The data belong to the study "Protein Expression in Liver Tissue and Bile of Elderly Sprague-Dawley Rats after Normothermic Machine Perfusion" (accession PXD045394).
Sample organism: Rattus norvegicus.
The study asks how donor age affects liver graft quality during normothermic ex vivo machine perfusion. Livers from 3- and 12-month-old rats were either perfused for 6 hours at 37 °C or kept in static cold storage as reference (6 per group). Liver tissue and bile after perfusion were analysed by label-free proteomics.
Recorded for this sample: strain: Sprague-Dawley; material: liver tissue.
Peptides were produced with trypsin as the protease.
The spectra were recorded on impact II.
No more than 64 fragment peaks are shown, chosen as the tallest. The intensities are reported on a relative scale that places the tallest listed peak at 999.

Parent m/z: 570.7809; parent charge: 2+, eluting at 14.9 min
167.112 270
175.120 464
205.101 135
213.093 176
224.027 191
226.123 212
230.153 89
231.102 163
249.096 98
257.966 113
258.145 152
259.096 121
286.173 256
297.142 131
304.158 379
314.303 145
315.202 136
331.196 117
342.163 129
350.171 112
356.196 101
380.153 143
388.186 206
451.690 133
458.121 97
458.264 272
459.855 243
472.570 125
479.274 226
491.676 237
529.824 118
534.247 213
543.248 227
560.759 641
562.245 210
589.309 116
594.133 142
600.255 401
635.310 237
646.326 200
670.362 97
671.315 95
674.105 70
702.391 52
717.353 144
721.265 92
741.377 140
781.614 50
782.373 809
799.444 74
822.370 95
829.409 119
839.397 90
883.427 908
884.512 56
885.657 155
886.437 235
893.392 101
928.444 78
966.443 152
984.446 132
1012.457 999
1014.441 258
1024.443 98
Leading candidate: KETFTTEER
Confidence in the match: 0.99
Other possibilities: n/a
Modifications: none | Formula: C48H77N13O19 | Monoisotopic mass: 1139.5459 Da | Intensity explained: 38% | Backbone bonds with an ion: 7 of 8 | From protein: 2-oxoadipate dehydrogenase complex component E1 (Dhtkd1, Q4KLP0) | Protein positions: 155-163 | Stretches of unproven order: T6-E7
Interpreted peaks: y1 (175.120), y2 (304.158), y4 (534.247), y5 (635.310), y6 (782.373), y7 (883.427), y8 (1012.457), b2 (258.145), b8 (966.443), b3-NH3 (342.163), b5-H2O (589.309), a2 (230.153), a3 (331.196), TFT internal (350.171)